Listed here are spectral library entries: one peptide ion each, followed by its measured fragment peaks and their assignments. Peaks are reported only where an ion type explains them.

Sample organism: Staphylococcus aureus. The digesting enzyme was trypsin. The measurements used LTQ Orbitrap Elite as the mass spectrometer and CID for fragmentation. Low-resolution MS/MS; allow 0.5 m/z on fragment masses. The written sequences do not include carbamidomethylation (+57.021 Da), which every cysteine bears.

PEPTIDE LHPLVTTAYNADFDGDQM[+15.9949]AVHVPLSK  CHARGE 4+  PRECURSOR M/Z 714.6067
417.32 10 b8^2+
560.26 8 b5
591.37 13 b11^2+
620.98 13 y11^2+ or y17^3+
649.03 33 b12^2+
675.22 33 y18^3+
707.10 26 y13^2+
780.59 53 y14^2+
838.11 100 y15^2+
873.67 48 y16^2+
930.69 43 y17^2+
996.53 5 b9
1012.04 15 y18^2+
Confidence: 99%